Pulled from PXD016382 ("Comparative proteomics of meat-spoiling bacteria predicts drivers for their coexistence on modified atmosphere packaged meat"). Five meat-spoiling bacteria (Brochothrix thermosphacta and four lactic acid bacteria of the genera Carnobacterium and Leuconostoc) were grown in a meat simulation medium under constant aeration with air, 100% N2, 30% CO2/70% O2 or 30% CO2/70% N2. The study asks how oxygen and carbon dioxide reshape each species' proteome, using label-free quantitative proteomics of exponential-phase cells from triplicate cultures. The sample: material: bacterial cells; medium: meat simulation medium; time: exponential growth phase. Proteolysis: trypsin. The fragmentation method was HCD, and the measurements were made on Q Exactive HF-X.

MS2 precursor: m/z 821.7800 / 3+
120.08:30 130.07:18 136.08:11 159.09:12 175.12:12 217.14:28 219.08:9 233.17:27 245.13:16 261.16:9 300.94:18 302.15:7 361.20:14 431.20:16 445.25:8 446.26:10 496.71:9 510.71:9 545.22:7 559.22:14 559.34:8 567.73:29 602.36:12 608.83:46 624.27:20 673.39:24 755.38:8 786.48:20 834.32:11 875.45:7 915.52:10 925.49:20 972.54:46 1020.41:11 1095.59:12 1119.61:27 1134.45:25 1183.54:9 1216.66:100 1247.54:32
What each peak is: 755.38 is y6, 925.49 is y8, 1095.59 is y10, 875.45 is y15(2+), 261.16 is b2, 130.07 is y2-NH3(2+), 624.27 is y5-H2O, 233.17 is a2, 120.08 is Imm-F, 136.08 is Imm-Y
ID: FLGPVTVYSYLQGIGIINDHEK
Probability correct: 60%
Observed mass: 2462.318 Da